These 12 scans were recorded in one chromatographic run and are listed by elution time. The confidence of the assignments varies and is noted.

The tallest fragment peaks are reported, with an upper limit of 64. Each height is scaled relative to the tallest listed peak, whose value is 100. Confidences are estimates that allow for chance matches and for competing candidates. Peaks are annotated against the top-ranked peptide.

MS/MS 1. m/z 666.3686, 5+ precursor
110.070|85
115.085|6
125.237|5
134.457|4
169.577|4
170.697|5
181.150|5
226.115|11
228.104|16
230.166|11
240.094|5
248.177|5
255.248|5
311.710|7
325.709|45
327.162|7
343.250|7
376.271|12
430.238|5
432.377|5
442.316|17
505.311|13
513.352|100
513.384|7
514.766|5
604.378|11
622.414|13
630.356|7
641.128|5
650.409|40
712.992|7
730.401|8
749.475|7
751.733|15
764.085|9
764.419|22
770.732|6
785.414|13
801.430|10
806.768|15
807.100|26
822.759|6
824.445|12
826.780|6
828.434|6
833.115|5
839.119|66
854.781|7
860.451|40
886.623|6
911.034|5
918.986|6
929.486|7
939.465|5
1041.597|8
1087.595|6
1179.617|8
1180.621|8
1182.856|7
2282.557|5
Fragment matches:
y1 +K(+229.16) 376.271
y2 +E 505.311
y3 +V 604.378
y18+++ 751.733
y19+++ +T 785.414
y21+++ +PQ 860.451
b1 +(+229.16)-I 343.250
b2 +V 442.316
b3 +A 513.352
b4 +H 650.409
b4++ 325.709
b5 +V 749.475
b21+++ 826.780
y8-CH4SO 1041.597
y8-H2O 1087.595
a4 622.414
internal PQ 226.115
internal PQT 327.162
imm. H 110.070
tag ion 230.166
Call: (+229.16)-IVAHVPQTPVRPETPNRTPSAM(+15.99)VVEK(+229.16) [90%]

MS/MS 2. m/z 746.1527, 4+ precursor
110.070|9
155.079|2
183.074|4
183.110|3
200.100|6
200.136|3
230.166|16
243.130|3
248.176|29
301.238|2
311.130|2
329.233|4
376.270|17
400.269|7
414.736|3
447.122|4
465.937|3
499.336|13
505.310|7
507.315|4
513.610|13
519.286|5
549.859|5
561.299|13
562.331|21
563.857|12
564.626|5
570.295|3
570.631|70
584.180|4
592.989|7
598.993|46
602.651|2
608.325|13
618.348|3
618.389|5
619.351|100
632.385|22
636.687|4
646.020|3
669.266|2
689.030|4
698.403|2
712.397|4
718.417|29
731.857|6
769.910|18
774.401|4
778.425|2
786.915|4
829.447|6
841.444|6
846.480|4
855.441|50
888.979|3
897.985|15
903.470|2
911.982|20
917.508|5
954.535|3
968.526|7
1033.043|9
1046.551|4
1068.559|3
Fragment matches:
y1 +K(+229.16) 376.270
y4 +NDL 718.417
b1 +(+229.16)-V 329.233
b11++ 888.979
b6-H2O++ 563.857
a1 301.238
Call: (+229.16)-VEDLK(+229.16)TEDFIQSAEISNDLK(+229.16) [55%]

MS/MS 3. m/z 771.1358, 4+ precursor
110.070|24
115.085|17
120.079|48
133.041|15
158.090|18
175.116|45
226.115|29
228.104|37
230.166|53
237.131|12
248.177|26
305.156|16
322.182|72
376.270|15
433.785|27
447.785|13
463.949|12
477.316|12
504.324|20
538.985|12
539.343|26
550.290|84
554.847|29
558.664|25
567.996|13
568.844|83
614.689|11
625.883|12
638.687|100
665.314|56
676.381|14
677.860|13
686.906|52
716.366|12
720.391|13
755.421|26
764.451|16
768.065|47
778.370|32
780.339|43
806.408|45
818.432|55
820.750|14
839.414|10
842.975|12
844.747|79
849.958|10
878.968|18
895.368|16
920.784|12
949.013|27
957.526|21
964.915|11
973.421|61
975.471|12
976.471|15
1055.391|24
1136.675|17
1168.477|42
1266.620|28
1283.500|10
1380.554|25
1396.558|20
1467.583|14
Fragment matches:
y1 +R 175.116
y2 +F 322.182
y3++ +E 226.115
y4 +V 550.290
y5 +D 665.314
y6 +D 780.339
y7 +D 895.368
y8 +C(+57.02) 1055.391
y9 +L 1168.477
y10 +D 1283.500
y11 +P 1380.554
y12 +S 1467.583
y16++ 973.421
b6++ 447.785
b7++ +L 504.324
b8 +E 1136.675
b8++ 568.844
b10+++ +PR 463.949
b12+++ +PQ 538.985
b13+++ +S 567.996
b15++ +PD 957.526
b15+++ 638.687
b16+++ +L 676.381
b18+++ +C(+57.02)D 768.065
b19+++ +D 806.408
b20++ +D 1266.620
b20+++ 844.747
b22+++ +VE 920.784
y1-NH3 158.090
y2-NH3 305.156
y16-NH3++ 964.915
b3-NH3 539.343
b5-NH3 764.451
b10-NH3++ 686.906
b13-NH3++ 842.975
b15-NH3++ 949.013
imm. F 120.079
imm. C(cam) 133.041
tag ion 230.166
Call: (+229.16)-VARPQILEPRPQSPDLC(+57.02)DDDVEFR [99%]

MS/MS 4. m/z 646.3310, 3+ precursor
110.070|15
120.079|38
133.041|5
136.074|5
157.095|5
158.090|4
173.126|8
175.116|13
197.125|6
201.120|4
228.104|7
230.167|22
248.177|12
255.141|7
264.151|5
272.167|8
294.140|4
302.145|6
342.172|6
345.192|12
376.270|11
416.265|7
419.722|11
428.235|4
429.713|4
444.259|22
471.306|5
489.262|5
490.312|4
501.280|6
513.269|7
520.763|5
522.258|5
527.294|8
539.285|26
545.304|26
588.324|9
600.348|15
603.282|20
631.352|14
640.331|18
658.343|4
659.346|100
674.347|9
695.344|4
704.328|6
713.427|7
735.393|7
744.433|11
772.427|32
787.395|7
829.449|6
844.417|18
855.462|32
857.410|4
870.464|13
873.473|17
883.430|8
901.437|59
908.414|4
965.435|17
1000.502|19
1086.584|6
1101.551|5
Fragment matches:
y1 +R 175.116
y2 +P 272.167
y5 +PM(+15.99)S 603.282
y5++ 302.145
y6 +T 704.328
y8 +GF 908.414
y9 +G 965.435
b1 +(+229.16)-D 345.192
b2 +V 444.259
b3 +T 545.304
b4 +N 659.346
b5 +L 772.427
b6 +T 873.473
b9 +VGG 1086.584
y1-NH3 158.090
y2-NH3 255.141
y3-NH3 342.172
y5-CH4SO 539.285
y6-CH4SO 640.331
y7-CH4SO 787.395
y8-CH4SO 844.417
y9-CH4SO 901.437
y10-CH4SO 1000.502
y11-CH4SO 1101.551
b3-H2O 527.294
b6-H2O 855.462
a2 416.265
a4 631.352
a5 744.433
internal VG 157.095
internal VT-CO 173.126
internal VT 201.120
imm. F 120.079
tag ion 230.167
Call: (+229.16)-DVTNLTVGGFTPM(+15.99)SPR [99%]

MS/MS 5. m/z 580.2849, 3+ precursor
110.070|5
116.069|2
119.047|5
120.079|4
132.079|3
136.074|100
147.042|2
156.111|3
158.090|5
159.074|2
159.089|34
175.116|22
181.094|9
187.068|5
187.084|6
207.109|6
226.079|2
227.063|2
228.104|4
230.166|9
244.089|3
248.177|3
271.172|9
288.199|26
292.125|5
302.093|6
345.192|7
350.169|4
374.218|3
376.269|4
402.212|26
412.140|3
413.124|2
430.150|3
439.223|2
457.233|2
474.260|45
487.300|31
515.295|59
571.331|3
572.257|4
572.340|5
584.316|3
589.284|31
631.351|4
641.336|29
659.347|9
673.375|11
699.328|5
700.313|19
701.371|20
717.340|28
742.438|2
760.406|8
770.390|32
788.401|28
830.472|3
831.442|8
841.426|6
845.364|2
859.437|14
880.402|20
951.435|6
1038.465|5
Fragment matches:
y1 +R 175.116
y2 +L 288.199
y4 +GE 474.260
y5 +D 589.284
y6 +Q 717.340
y7 +Y 880.402
y8 +A 951.435
y9 +S 1038.465
b1 +(+229.16)-D 345.192
b2 +G 402.212
b3 +L 515.295
b4 +W 701.371
b5 +S 788.401
b6 +A 859.437
y1-NH3 158.090
y2-NH3 271.172
y4-NH3 457.233
y5-NH3 572.257
y6-H2O 699.328
y6-NH3 700.313
y6-H2O++ 350.169
b5-H2O 770.390
b6-H2O 841.426
a2 374.218
a3 487.300
a4 673.375
a5 760.406
a6 831.442
internal SA 159.074
internal GE 187.068
internal QD 244.089
internal YQ 292.125
internal DGE 302.093
internal QDGE 430.150
imm. Y 136.074
imm. W 159.089
tag ion 230.166
Call: (+229.16)-DGLWSAYQDGELR [99%]

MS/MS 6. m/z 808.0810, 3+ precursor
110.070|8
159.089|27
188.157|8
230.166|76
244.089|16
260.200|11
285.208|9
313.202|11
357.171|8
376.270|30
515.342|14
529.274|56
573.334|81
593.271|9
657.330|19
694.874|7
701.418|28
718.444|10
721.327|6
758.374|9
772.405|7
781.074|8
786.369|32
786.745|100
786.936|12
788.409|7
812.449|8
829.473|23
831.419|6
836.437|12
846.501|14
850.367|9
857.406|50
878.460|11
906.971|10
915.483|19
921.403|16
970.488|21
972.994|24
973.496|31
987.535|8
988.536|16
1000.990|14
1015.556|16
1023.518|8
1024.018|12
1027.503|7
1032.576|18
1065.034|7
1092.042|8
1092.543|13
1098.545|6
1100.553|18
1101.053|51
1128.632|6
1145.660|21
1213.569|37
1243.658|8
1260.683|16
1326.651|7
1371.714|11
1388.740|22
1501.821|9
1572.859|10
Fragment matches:
y1 +K(+229.16) 376.270
y3 +WR 718.444
y4 +Q 846.501
y5 +W 1032.576
y6 +L 1145.660
y6++ 573.334
y7 +D 1260.683
y8 +Q 1388.740
y8++ 694.874
y9 +I 1501.821
y10 +A 1572.859
y10++ 786.936
y12++ +QE 915.483
y13++ +D 972.994
y14++ +T 1023.518
b3 +(+229.16)-M(+15.99)TD 593.271
b4 +Q 721.327
b5 +E 850.367
b6 +A 921.403
y2-NH3 515.342
y3-NH3 701.418
y4-NH3 829.473
y5-NH3 1015.556
y6-NH3 1128.632
y7-NH3 1243.658
y8-NH3 1371.714
y12-NH3++ 906.971
b3-CH4SO 529.274
b4-CH4SO 657.330
b5-CH4SO 786.369
b6-CH4SO 857.406
b7-CH4SO 970.488
b8-CH4SO 1098.545
b9-CH4SO 1213.569
b10-CH4SO 1326.651
precursor-CH4SO+++ 786.745
internal DQ 244.089
internal IQD 357.171
imm. W 159.089
tag ion 230.166
y13++ iso1 973.496
y14++ iso1 1024.018
Call: (+229.16)-M(+15.99)TDQEAIQDLWQWRK(+229.16) [99%]

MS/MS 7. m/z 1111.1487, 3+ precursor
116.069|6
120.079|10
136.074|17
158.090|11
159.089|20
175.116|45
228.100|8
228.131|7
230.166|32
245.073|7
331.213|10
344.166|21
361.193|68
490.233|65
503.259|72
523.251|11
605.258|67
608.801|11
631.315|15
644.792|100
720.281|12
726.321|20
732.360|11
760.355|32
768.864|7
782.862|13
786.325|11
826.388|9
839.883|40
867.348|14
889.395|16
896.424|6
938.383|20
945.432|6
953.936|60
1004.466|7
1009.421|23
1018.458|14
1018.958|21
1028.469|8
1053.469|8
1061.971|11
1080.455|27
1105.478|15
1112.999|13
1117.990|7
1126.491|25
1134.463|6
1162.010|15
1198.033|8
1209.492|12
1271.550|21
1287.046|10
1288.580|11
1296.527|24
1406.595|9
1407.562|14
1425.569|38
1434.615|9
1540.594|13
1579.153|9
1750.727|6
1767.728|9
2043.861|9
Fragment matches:
y1 +R 175.116
y2 +W 361.193
y3 +E 490.233
y4 +D 605.258
y5 +D 720.281
y6 +F 867.348
y7 +A 938.383
y8 +A 1009.421
y9 +A 1080.455
y10 +E 1209.492
y11 +S 1296.527
y12 +E 1425.569
y13 +D 1540.594
y15 +NL 1767.728
y17 +YI 2043.861
b1 +(+229.16)-T 331.213
b3 +GD 503.259
b4 +Q 631.315
b5 +E 760.355
b6 +E 889.395
b7++ +R 523.251
b9 +QD 1288.580
b9++ 644.792
b10++ +Y 726.321
b11++ +I 782.862
b12++ +N 839.883
b13++ +L 896.424
b14++ +D 953.936
b15++ +E 1018.458
b16++ +S 1061.971
b17++ +E 1126.491
b18++ +A 1162.010
b25++ 1579.153
y1-NH3 158.090
y2-NH3 344.166
y12-H2O 1407.562
b7-NH3 1028.469
b9-NH3 1271.550
b10-NH3 1434.615
b14-NH3++ 945.432
b16-NH3++ 1053.469
b17-NH3++ 1117.990
a5 732.360
precursor-NH3+++ 1105.478
internal IN 228.131
internal DE 245.073
imm. F 120.079
imm. Y 136.074
imm. W 159.089
tag ion 230.166
b15++ iso1 1018.958
Call: (+229.16)-TGDQEERQDYINLDESEAAAFDDEWR [99%]

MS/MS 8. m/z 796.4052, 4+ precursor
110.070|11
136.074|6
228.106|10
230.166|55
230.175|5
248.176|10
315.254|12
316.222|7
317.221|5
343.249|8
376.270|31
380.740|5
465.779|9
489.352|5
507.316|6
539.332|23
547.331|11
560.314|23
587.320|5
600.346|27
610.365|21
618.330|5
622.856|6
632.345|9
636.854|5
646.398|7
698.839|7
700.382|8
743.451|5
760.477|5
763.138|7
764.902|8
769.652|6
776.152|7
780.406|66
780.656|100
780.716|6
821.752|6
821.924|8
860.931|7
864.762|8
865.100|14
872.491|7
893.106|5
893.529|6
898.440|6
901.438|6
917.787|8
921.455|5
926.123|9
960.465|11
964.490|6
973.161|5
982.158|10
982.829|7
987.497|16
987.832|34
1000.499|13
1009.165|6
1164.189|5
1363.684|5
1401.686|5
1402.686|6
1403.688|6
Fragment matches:
y1 +K(+229.16) 376.270
y3++ +VR 316.222
y4 +E 760.477
y4++ 380.740
y7++ +VME 560.314
y9 +ED 1363.684
y14++ 960.465
y17+++ +K(+229.16)AD 821.752
y18+++ +E 864.762
y19+++ +T 898.440
b1 +(+229.16)-L 343.249
b7++ 632.345
y4-NH3 743.451
y5-NH3 872.491
a1 315.254
precursor-CH4SO++++ 780.406
tag ion 230.166
precursor-CH4SO++++ iso1 780.656
y18+++ iso1 865.100
Call: (+229.16)-LM(+15.99)TEK(+229.16)ADAEENLEDVMEEVRK(+229.16) [90%]

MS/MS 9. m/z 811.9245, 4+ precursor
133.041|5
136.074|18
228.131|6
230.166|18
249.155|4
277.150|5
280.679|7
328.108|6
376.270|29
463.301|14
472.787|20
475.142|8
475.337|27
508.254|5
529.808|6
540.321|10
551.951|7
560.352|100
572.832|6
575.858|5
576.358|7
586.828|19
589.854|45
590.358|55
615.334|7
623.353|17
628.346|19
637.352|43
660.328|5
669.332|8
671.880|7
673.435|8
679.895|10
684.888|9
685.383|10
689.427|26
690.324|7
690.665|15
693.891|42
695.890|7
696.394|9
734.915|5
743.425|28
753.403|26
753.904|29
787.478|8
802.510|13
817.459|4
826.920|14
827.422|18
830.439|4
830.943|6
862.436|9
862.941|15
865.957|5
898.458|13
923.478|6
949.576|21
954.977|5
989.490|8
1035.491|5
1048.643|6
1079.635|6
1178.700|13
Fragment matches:
y1 +K(+229.16) 376.270
y2 +S 463.301
y3 +P 560.352
y3++ 280.679
y4 +I 673.435
y5 +N 787.478
b2 +(+229.16)-YD 508.254
b5 +K(+229.16)LT 1079.635
b5++ 540.321
b6 +V 1178.700
b6++ 589.854
b8++ +PD 695.890
b9++ +D 753.403
b10++ +M(+15.99) 826.920
b11++ +A 862.436
b13++ +AN 954.977
internal PDD 328.108
internal PDDM(+15.99) 475.142
imm. C(cam) 133.041
imm. Y 136.074
tag ion 230.166
b6++ iso1 590.358
b8++ iso1 696.394
b9++ iso1 753.904
b10++ iso1 827.422
b11++ iso1 862.941
Call: (+229.16)-YDK(+229.16)LTVPDDM(+15.99)AANC(+57.02)IYLNIPSK(+229.16) [99%]

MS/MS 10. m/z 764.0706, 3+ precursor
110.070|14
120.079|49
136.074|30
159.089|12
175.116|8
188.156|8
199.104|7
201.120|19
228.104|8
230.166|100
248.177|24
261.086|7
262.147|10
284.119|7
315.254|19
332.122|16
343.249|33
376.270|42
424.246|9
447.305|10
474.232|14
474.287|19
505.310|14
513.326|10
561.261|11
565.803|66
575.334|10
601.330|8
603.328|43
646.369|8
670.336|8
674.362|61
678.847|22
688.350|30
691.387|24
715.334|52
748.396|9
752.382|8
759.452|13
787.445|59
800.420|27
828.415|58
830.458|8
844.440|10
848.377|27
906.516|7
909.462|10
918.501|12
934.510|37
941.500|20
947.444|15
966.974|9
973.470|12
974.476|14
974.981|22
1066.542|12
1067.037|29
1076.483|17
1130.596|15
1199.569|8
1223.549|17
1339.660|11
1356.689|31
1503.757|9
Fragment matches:
y1 +K(+229.16) 376.270
y2 +E 505.310
y3 +W 691.387
y4++ +R 424.246
y7 +GPE 1130.596
y7++ 565.803
y9 +PE 1356.689
y9++ 678.847
y10 +F 1503.757
y10++ 752.382
y12++ +AL 844.440
y14++ +ME 974.476
b1 +(+229.16)-L 343.249
b2 +M 474.287
b3 +E 603.328
b4 +A 674.362
b5 +L 787.445
b6 +F 934.510
y4-NH3 830.458
y9-NH3 1339.660
y9-NH3++ 670.336
a1 315.254
a3 575.334
a4 646.369
a5 759.452
a6 906.516
internal ME 261.086
internal PEG 284.119
internal MEA 332.122
imm. F 120.079
imm. W 159.089
tag ion 230.166
y14++ iso1 974.981
Call: (+229.16)-LMEALFPEGPERWEK(+229.16) [99%]

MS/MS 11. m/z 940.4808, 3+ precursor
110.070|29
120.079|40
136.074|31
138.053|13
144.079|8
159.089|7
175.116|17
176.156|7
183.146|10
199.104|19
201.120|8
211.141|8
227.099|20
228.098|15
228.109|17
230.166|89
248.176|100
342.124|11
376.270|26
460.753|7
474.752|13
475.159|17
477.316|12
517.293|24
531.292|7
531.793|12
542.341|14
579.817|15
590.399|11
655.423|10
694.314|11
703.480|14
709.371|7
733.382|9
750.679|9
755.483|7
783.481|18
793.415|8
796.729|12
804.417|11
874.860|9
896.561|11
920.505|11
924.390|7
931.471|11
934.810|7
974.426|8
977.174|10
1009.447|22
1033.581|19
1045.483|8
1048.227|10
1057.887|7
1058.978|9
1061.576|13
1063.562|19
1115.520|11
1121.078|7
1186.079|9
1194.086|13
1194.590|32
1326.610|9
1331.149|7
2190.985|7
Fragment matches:
y1 +K(+229.16) 376.270
y2 +T 477.316
y3 +L 590.399
y4 +L 703.480
y18++ 1063.562
y19++ +D 1121.078
b4 694.314
b14++ 874.860
b15++ +V 924.390
b17++ +VA 1009.447
b18++ +V 1058.978
b19++ +L 1115.520
precursor-NH3+++ 934.810
imm. F 120.079
imm. Y 136.074
tag ion 230.166
Call: (+229.16)-SFDDSGSGYC(+57.02)RSEAVVAVLLTK(+229.16) [90%]

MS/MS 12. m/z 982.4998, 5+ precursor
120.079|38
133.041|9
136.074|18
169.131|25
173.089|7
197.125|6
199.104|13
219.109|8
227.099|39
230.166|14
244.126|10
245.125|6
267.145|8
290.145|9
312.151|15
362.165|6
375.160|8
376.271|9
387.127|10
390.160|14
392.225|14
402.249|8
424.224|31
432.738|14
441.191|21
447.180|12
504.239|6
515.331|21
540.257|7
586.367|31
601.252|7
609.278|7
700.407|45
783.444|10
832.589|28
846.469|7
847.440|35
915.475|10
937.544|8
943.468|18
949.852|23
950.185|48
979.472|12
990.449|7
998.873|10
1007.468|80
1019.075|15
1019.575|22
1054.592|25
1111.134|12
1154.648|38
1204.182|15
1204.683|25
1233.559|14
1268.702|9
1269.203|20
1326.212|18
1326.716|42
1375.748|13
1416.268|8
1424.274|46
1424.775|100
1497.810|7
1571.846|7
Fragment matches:
y1 +K(+229.16) 376.271
y3 +K(+229.16)V 832.589
y12++ 937.544
y13++ +Y 1019.075
y14++ +A 1054.592
y15++ +I 1111.134
y16++ +S 1154.648
y17++ +V 1204.182
y18++ +E 1268.702
y19++ +D 1326.212
y20++ +V 1375.748
y21++ +P 1424.274
y21+++ 949.852
y22++ +F 1497.810
y22+++ 998.873
b2 +(+229.16)-AT 402.249
b3 +I 515.331
b4 +A 586.367
b5 +N 700.407
b6 +M(+15.99) 847.440
b7 +C(+57.02) 1007.468
b9 +PE 1233.559
b6-CH4SO 783.444
b7-CH4SO 943.468
b7-NH3 990.449
a7 979.472
internal PV-CO 169.131
internal AT 173.089
internal PV 197.125
internal PE-CO 199.104
internal AF 219.109
internal PE 227.099
internal ATA 244.126
internal FP 245.125
internal AAF 290.145
internal PVD 312.151
internal C(+57.02)PE 387.127
internal PEY 390.160
internal PVDE 441.191
internal PEYG 447.180
internal PVDEV 540.257
imm. F 120.079
imm. C(cam) 133.041
imm. Y 136.074
tag ion 230.166
y21+++ iso1 950.185
y13++ iso1 1019.575
y17++ iso1 1204.683
y18++ iso1 1269.203
y19++ iso1 1326.716
y21++ iso1 1424.775
Call: (+229.16)-ATIANM(+15.99)C(+57.02)PEYGATAAFFPVDEVSIAYLLQTGREEDK(+229.16)VK(+229.16) [99%]

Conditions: The sample originates from Mus musculus. Enzyme: trypsin. Measured on Orbitrap Exploris 240 (HCD).